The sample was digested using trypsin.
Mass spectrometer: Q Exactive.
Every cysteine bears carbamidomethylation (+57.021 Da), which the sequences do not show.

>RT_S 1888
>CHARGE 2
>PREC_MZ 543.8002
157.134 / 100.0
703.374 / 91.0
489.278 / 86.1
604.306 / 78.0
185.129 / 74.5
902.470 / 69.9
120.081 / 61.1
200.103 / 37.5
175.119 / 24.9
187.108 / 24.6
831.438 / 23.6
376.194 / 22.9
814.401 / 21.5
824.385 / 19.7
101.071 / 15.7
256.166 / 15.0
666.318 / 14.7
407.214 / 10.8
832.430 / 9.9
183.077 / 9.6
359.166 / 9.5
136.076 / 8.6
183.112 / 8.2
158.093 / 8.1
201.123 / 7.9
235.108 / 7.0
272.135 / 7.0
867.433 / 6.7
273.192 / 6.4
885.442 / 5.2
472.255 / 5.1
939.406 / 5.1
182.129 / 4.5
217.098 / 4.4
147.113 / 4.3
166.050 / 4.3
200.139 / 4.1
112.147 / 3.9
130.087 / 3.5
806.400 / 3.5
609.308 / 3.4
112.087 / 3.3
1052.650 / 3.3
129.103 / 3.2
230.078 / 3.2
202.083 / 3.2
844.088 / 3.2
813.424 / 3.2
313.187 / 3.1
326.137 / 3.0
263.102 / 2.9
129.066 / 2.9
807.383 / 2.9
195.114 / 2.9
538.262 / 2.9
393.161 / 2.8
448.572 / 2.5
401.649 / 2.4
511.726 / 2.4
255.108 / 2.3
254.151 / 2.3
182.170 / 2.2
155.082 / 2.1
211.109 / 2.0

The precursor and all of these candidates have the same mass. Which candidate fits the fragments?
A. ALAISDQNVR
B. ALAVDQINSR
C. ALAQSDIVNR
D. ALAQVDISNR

Option D. Count the b and y ions that match: 6 for A, 7 for B, 6 for C and 9 for D.

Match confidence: 99%
Peak labels:
101.07  imm Q
112.09  imm R-NH3
157.13  a2
158.09  y1-NH3
175.12  y1
183.11  int IS-H2O
185.13  b2
200.10  int AQ
201.12  int IS
202.08  int SN
256.17  b3
272.14  y2-NH3
313.19  int LAQ
359.17  y3-NH3
376.19  y3
407.21  y7-H2O++
472.26  y4-NH3
489.28  y4
604.31  y5
703.37  y6
813.42  y7-H2O
814.40  y7-NH3
831.44  y7
885.44  y8-NH3
902.47  y8